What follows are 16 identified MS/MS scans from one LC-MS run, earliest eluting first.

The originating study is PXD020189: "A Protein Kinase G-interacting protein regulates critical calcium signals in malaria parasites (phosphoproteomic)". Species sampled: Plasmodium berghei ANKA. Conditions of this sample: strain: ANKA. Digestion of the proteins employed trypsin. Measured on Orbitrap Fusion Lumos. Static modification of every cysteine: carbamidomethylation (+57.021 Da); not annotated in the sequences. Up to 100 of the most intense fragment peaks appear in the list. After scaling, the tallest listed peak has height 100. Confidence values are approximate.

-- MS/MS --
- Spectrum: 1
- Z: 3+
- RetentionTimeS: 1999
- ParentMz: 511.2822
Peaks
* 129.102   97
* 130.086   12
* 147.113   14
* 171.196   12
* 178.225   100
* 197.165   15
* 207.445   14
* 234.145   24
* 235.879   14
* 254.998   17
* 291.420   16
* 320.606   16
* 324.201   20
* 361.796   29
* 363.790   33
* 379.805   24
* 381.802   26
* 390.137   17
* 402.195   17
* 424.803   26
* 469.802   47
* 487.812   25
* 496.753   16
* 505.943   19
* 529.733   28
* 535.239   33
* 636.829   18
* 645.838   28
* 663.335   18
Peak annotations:
y1-H2O+: 129.102
y1-NH3+: 130.086
y1+: 147.113
y2+: 234.145
y9++: 496.753
y5+: 535.239
y12-H2O++: 636.829
y12++: 645.838
y6+: 663.335
Candidate: KIQGLSEIKGDESK (very likely, 90%)
Explained intensity: 34%; From protein: Dynein intermediate chain, putative (PBANKA_0822900, A0A509AJK6); Position in protein: 12-25

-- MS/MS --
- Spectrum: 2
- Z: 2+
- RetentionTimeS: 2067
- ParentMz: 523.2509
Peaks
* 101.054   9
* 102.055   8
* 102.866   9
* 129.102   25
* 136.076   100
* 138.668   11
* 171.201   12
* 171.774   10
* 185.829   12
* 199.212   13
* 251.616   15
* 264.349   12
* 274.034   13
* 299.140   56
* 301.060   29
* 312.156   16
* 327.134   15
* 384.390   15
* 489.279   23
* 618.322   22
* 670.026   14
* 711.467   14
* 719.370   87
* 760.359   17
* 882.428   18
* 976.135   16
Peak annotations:
immonium E: 102.055
immonium Y: 136.076
a2+: 299.140
b2+: 327.134
y4+: 489.279
y5+: 618.322
y6+: 719.370
y7+: 882.428
Candidate: YYTEISNR (near certain, 99%)
Explained intensity: 56%; From protein: Serine/threonine protein kinase, putative (PBANKA_1306900, A0A509AP72); Position in protein: 181-188

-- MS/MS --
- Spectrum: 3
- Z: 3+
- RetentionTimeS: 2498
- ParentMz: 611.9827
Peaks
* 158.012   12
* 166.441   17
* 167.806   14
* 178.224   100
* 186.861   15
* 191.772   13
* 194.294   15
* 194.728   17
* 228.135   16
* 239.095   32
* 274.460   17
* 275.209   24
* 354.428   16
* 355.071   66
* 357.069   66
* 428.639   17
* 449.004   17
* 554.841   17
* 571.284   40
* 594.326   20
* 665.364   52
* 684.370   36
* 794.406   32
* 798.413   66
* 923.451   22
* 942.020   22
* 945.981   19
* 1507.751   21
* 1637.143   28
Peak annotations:
y2+: 275.209
b5+: 571.284
y5+: 594.326
y6+: 665.364
b6+: 684.370
y7+: 794.406
b7+: 798.413
y8+: 923.451
Candidate: KVNNDINLEEAGFDKK (near certain, 99%)
Explained intensity: 34%; From protein: Uncharacterized protein (PBANKA_1134500, A0A509AMD1); Position in protein: 81-96

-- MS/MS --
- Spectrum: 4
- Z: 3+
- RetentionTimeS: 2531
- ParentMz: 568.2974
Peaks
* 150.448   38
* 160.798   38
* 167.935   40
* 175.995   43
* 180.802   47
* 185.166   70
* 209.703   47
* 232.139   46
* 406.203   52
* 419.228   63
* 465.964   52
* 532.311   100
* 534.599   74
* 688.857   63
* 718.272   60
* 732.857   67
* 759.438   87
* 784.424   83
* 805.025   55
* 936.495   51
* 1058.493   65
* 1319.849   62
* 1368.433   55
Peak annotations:
y4+: 419.228
y5+: 532.311
y7+: 759.438
b8+: 784.424
b10+: 1058.493
Candidate: KAIEPSSACNIITGNK (very likely, 90%)
Explained intensity: 29%; From protein: Tyrosine kinase-like protein, putative (PBANKA_1362100, A0A509AYI7); Position in protein: 556-571

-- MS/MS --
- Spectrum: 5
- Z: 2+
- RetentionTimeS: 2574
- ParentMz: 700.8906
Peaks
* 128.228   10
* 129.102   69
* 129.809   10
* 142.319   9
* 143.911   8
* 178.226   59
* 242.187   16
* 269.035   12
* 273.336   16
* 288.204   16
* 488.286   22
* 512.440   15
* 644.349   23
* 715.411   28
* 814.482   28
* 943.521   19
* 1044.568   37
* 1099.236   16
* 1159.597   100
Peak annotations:
b2+: 242.187
y2+: 288.204
y4+: 488.286
y11++: 644.349
y6+: 715.411
y7+: 814.482
y8+: 943.521
y9+: 1044.568
y10+: 1159.597
Candidate: LKDTEVQVAELR (near certain, 99%)
Explained intensity: 56%; From protein: Dynein heavy chain, putative (PBANKA_0214000, A0A509ADV1); Position in protein: 3461-3472

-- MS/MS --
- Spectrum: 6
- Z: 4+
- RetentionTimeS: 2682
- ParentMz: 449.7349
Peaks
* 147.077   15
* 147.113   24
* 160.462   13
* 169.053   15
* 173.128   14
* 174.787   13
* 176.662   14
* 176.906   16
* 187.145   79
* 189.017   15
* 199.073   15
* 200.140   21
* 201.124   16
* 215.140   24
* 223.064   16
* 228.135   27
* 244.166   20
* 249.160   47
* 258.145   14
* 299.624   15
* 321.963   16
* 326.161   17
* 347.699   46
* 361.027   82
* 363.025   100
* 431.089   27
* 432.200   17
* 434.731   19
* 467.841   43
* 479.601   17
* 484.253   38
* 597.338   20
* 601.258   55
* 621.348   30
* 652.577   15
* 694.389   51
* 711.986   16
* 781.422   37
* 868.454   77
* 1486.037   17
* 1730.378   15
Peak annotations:
y1+: 147.113
y6++: 347.699
y8++: 434.731
y4+: 484.253
y5+: 597.338
b5+: 601.258
y6+: 694.389
y7+: 781.422
y8+: 868.454
Candidate: DNKENLTISSPLEAHK (very likely, 90%)
Explained intensity: 31%; From protein: Splicing factor 3B subunit 3, putative (PBANKA_1449400, A0A509ASK5); Position in protein: 147-162

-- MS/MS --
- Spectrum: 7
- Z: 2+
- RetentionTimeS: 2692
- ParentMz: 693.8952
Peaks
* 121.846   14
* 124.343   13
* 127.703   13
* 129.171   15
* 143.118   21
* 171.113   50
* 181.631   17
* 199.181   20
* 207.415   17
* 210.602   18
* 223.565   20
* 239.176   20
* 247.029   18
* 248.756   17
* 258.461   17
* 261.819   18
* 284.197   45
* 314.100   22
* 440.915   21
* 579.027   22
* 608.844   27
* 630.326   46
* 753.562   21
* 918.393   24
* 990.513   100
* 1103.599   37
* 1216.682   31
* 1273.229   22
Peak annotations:
a2+: 143.118
b2+: 171.113
b3+: 284.197
y10++: 608.844
y8+: 990.513
y9+: 1103.599
y10+: 1216.682
Candidate: AVLITLEKENEK (very likely, 90%)
Explained intensity: 43%; From protein: Nuclear formin-like protein MISFIT (PBANKA_1038200, A0A509ANE6); Position in protein: 2-13

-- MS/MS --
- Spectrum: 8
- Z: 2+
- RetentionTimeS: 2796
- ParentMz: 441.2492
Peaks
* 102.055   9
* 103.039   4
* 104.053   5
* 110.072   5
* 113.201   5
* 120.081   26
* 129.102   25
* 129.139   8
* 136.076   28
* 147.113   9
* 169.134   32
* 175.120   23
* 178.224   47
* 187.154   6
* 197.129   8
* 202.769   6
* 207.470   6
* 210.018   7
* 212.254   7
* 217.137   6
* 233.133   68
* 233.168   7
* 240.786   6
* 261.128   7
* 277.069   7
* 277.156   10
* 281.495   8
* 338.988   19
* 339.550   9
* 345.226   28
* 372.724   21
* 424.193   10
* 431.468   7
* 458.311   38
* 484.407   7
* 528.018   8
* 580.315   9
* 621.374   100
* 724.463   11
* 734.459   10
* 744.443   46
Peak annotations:
immonium M: 104.053
immonium Y: 136.076
y1+: 175.120
b2-CH4SO+: 197.129
a2+: 233.133
b2+: 261.128
IY internal: 277.156
y3+: 345.226
b3+: 424.193
y4+: 458.311
y5+: 621.374
y6+: 734.459
Candidate: M(+15.99)IYLVAR (near certain, 99%)
Explained intensity: 47%; From protein: Dynein heavy chain, putative (PBANKA_0416100, A0A509AED0); Position in protein: 360-366

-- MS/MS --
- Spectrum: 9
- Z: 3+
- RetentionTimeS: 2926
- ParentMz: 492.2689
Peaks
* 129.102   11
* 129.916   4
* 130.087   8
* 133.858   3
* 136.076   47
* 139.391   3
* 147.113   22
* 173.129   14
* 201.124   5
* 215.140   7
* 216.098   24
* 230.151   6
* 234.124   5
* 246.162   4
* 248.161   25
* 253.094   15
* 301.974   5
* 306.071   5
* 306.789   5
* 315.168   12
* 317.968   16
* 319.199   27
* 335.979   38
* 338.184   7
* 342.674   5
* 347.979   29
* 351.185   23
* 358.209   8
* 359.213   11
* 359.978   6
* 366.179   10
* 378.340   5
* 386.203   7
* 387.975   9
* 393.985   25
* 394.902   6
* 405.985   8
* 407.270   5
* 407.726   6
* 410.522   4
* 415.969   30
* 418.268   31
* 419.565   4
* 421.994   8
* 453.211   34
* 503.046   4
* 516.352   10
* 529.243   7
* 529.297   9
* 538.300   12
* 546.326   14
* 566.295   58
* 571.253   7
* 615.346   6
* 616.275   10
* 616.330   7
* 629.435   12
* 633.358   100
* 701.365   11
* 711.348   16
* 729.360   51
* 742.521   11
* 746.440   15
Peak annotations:
y1-H2O+: 129.102
y1-NH3+: 130.087
immonium Y: 136.076
y1+: 147.113
a2+: 173.129
b2+: 201.124
SQ internal: 216.098
y2-H2O+: 230.151
y2+: 248.161
HD internal: 253.094
SQV internal: 315.168
y3+: 319.199
b3+: 338.184
IHD internal: 366.179
SQVA internal: 386.203
y4+: 418.268
b4+: 453.211
HDLY internal: 529.243
y5-NH3+: 529.297
a5+: 538.300
y5+: 546.326
b5+: 566.295
y6-H2O+: 615.346
y6-NH3+: 616.330
y6+: 633.358
a6+: 701.365
b6-H2O+: 711.348
b6+: 729.360
y7+: 746.440
Candidate: SIHDLYISQVATK (near certain, 99%)
Explained intensity: 64%; From protein: Gamma-tubulin complex component, putative (PBANKA_1307500, A0A509AN70); Position in protein: 1311-1323

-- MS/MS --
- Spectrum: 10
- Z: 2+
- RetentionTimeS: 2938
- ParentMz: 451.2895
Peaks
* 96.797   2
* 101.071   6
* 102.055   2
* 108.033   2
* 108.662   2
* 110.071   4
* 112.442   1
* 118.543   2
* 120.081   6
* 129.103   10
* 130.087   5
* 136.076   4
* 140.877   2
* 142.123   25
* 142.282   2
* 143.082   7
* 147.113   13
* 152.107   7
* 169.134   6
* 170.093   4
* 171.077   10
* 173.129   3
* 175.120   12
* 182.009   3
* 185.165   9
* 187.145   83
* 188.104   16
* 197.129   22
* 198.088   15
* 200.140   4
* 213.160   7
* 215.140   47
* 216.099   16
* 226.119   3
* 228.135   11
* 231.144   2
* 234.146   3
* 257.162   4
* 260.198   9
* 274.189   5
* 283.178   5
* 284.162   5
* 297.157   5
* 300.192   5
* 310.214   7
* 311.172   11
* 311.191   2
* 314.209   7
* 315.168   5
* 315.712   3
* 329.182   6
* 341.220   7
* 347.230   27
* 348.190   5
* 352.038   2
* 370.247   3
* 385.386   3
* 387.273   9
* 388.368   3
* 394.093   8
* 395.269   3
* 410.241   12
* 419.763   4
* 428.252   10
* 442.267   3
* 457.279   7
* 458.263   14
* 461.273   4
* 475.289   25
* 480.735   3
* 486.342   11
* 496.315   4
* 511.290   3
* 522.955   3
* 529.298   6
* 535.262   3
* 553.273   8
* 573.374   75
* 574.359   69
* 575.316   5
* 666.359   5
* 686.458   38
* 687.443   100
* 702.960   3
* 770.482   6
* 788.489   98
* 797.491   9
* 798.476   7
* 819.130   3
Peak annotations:
immonium Q: 101.071
y1-H2O+: 129.103
y1-NH3+: 130.087
y1+: 147.113
IV-CO internal: 185.165
a2+: 187.145
b2-H2O+: 197.129
VQ-CO internal: 200.140
IV internal: 213.160
b2+: 215.140
VQ internal: 228.135
y2+: 260.198
VQS-H2O internal: 297.157
b3-H2O+: 310.214
TIV internal: 314.209
VQS internal: 315.168
IVQ internal: 341.220
y3+: 347.230
IVQS internal: 428.252
TIVQ internal: 442.267
y4-H2O+: 457.279
y4-NH3+: 458.263
y4+: 475.289
y5+: 574.359
y6+: 687.443
y7-H2O+: 770.482
y7+: 788.489
Candidate: ITIVQSLK (near certain, 99%)
Explained intensity: 58%; From protein: P-type sodium-transporting ATPase4 (PBANKA_0610400, A0A509AJJ3); Position in protein: 1075-1082
Another precursor seems to contribute: NTISVLVR [z=2] - y1+ 175.120, b2+ 216.099, y2+ 274.189, b3+ 329.182, y3+ 387.273, y4+ 486.342, y5+ 573.374, y6+ 686.458

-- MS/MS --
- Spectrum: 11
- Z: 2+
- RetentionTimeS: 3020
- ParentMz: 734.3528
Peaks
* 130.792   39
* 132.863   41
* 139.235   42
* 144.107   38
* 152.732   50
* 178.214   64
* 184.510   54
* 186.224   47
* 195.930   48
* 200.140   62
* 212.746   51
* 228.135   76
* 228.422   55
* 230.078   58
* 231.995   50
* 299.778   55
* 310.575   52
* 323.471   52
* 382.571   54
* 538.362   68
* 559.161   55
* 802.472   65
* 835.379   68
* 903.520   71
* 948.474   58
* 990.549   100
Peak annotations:
b2+: 230.078
y7+: 802.472
y8+: 903.520
y9+: 990.549
Candidate: NDTM(+15.99)STVIDNLTK (very likely, 90%)
Explained intensity: 20%; From protein: Uncharacterized protein (PBANKA_0927200, A0A509AJW9); Position in protein: 1431-1443

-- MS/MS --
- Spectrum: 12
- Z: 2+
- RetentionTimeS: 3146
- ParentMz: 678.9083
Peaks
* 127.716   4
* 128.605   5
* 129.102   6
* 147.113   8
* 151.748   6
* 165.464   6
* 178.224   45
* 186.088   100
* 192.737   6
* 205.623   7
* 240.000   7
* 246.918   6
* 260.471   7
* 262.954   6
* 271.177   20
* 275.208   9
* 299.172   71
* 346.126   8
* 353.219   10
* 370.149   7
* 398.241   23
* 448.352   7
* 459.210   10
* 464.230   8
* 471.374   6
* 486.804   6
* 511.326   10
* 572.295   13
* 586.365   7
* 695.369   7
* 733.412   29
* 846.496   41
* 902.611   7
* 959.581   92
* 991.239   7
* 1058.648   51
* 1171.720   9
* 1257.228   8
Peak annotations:
y1-H2O+: 129.102
y1+: 147.113
b2+: 186.088
a3+: 271.177
y2+: 275.208
b3+: 299.172
SEE internal: 346.126
b4+: 398.241
ISEE internal: 459.210
b5+: 511.326
y10++: 586.365
y6+: 733.412
y7+: 846.496
y8+: 959.581
y9+: 1058.648
Candidate: ANIVLISEEIKK (near certain, 99%)
Explained intensity: 71%; From protein: ATP-dependent 6-phosphofructokinase, putative (PBANKA_0919900, A0A509AK36); Position in protein: 387-398

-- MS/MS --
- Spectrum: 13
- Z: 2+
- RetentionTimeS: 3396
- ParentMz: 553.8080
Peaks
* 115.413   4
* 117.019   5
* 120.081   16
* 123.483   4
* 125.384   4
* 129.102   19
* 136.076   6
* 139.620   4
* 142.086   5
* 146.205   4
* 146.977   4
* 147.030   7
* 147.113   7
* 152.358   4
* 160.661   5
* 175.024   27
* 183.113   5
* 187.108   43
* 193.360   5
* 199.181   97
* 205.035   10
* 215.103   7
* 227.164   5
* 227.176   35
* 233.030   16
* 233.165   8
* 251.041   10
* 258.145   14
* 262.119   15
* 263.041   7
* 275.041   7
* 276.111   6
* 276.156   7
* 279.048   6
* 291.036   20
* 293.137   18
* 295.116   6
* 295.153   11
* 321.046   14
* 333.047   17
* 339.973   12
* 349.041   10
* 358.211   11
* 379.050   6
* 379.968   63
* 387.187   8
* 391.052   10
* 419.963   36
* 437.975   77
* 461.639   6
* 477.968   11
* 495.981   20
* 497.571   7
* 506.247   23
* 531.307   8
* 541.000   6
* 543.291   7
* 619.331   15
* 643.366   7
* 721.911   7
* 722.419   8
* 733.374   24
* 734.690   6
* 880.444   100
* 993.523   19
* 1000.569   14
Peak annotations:
immonium F: 120.081
y1-H2O+: 129.102
y1+: 147.113
a2+: 199.181
b2+: 227.176
y2-H2O+: 258.145
y2+: 276.156
y3-H2O+: 387.187
y4+: 506.247
y5+: 619.331
y6+: 733.374
y7+: 880.444
y8+: 993.523
Candidate: IIFNITEEK (near certain, 99%)
Explained intensity: 37%; From protein: Uncharacterized protein (PBANKA_0920400, A0A509AM21); Position in protein: 1050-1058

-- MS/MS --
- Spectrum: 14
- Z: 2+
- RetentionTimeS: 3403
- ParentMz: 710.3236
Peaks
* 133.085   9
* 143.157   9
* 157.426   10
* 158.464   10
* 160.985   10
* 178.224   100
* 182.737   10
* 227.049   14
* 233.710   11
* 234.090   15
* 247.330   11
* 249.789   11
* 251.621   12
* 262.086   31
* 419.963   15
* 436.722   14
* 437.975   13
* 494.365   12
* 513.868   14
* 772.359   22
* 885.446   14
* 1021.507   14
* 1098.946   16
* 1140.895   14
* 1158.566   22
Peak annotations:
a2+: 234.090
b2+: 262.086
y6+: 772.359
y7+: 885.446
y9+: 1158.566
Candidate: TCLCLFNNYSK (very likely, 90%)
Explained intensity: 24%; From protein: Spindle pole body protein, putative (PBANKA_0402100, A0A509ADS7); Position in protein: 27-37

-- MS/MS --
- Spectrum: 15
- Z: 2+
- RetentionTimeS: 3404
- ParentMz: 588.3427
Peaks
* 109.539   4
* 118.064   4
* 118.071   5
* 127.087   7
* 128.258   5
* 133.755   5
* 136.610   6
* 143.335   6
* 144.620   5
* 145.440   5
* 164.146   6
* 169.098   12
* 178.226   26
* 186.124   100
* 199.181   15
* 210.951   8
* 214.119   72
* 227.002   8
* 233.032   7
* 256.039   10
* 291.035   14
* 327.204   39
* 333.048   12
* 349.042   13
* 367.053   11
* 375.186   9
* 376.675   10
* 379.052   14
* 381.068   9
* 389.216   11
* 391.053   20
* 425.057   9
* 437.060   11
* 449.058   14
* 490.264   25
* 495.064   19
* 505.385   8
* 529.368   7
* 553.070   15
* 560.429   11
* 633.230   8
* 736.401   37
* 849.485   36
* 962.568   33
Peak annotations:
a2+: 186.124
b2+: 214.119
b3+: 327.204
y3+: 389.216
y4+: 490.264
y6+: 736.401
y7+: 849.485
y8+: 962.568
Candidate: NVIIFVTNQK (near certain, 99%)
Explained intensity: 50%; From protein: Pre-mRNA-splicing helicase BRR2, putative (PBANKA_0522900, A0A509AGZ0); Position in protein: 1828-1837

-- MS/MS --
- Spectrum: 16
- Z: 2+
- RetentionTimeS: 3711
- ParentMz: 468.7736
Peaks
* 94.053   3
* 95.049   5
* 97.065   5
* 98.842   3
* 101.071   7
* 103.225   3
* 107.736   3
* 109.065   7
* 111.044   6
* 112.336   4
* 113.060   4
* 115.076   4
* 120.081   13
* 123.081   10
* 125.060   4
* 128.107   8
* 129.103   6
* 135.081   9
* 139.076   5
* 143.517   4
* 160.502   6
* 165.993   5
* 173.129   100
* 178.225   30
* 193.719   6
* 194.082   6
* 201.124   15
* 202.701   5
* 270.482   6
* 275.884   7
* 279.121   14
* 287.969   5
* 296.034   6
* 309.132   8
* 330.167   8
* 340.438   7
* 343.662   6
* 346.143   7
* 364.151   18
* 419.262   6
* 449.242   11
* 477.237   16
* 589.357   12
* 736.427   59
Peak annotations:
immonium F: 120.081
y1-H2O+: 129.103
a2+: 173.129
b2+: 201.124
TDL internal: 330.167
FTD internal: 364.151
b4+: 449.242
FTDL internal: 477.237
y5+: 589.357
y6+: 736.427
Candidate: TVFTDLIK (very likely, 85%); anything else (long shot, 15%)
Explained intensity: 54%; From protein: Condensin-2 complex subunit D3, putative (PBANKA_0913000, A0A509ALG6); Position in protein: 457-464